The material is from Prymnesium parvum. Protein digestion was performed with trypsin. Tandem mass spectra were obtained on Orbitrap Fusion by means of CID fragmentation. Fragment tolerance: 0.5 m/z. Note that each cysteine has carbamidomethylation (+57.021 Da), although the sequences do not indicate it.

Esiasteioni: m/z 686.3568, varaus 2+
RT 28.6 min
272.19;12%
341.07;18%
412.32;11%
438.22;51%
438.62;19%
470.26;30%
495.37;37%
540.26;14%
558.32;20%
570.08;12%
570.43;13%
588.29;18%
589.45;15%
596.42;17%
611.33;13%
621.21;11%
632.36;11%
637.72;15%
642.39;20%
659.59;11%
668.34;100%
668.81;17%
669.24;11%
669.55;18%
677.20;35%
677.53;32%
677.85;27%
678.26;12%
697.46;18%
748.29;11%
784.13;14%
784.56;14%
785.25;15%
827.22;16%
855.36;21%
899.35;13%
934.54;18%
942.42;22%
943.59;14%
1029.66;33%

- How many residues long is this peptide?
  15 residues in total.

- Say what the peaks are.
  y3 (341.07); y4 (438.22); y5 (495.37); y6 (596.42); y7 (697.46); y8 (784.56); y9 (855.36); y10 (942.42); y11 (1029.66); b3 (272.19); b7 (588.29); b11 (934.54); b5-H2O (412.32); b7-H2O (570.43); parent-H2O++ (677.20); y10 iso1 (943.59)

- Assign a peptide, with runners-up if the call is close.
  * LSAASSASTTGPPPK (prob. 99%)